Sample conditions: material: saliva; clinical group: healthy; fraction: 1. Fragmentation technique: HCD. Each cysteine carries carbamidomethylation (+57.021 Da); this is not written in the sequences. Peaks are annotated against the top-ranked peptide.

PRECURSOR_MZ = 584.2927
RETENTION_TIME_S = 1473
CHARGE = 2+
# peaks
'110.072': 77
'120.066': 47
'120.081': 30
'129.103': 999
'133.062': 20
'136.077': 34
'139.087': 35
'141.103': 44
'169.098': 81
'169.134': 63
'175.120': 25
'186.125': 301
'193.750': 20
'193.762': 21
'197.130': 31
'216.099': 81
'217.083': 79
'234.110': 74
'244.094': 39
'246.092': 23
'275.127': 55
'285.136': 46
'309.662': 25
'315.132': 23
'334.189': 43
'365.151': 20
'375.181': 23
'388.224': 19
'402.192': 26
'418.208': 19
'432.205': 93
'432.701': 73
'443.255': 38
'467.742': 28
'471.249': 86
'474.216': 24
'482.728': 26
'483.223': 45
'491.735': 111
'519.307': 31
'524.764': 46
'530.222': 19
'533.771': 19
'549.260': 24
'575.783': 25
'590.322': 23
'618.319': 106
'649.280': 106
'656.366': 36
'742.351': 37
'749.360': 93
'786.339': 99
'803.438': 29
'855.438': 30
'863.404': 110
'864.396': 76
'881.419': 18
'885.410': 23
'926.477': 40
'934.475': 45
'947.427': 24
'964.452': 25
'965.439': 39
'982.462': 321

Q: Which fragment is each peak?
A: y1 = 120.066; y2 = 234.110; y3 = 365.151; y5 = 649.280; y6 = 786.339; y7 = 885.410; y8 = 982.462; y8++ = 491.735; b2 = 186.125; b5 = 519.307; b6 = 656.366; b7 = 803.438; b8 = 934.475; b8++ = 467.742; b9++ = 524.764; y2-H2O = 216.099; y2-NH3 = 217.083; y8-H2O = 964.452; y8-NH3 = 965.439; y8-H2O++ = 482.728; y8-NH3++ = 483.223; b2-NH3 = 169.098; p-NH3++ = 575.783; internal PV-CO = 169.134; internal PV = 197.130; internal MN = 246.092; internal HH = 275.127; internal HF = 285.136; internal PVH = 334.189; internal PVHH = 471.249; internal HFMN = 530.222; internal PVHHF = 618.319; internal PVHHFM = 749.360; immonium H = 110.072; immonium F = 120.081

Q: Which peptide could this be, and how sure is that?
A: GKPVHHFMNT
ID confidence: 99%

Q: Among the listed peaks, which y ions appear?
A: y1, y2, y3, y5, y6, y7 and y8.

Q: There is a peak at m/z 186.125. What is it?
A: Peak at m/z 186.125, assigned b2: the first 2 residues (GK), charge 1+.